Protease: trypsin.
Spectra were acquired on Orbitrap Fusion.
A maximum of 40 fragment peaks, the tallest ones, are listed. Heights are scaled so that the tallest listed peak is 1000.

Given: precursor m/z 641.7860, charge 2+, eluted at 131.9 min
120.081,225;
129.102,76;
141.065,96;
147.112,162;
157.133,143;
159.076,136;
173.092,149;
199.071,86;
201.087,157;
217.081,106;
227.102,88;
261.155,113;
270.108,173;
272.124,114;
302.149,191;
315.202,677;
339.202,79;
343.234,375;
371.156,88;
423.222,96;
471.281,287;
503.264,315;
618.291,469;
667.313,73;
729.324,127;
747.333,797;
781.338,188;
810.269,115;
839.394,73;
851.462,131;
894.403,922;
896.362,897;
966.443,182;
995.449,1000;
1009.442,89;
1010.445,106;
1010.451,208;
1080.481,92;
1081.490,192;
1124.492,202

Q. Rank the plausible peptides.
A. ASETFEDGMPAK, probability 99%

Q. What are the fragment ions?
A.
  995.449 y9
  894.403 y8
  747.333 y7
  315.202 y3
  618.291 y6
  503.264 y5
  120.081 imm. F
  1124.492 y10
  270.108 b3-H2O
  147.112 y1
  159.076 b2
  729.324 y7-H2O
  217.081 int. SE
  141.065 b2-H2O
  371.156 b4-H2O
  199.071 int. SE-H2O
  129.102 y1-H2O

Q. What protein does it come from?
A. Phosphoribosylformylglycinamidine synthase subunit PurL (purL, A0A2I1HY97), residues 244 to 255.

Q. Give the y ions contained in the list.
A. y1, y3, y5, y6, y7, y8, y9 and y10.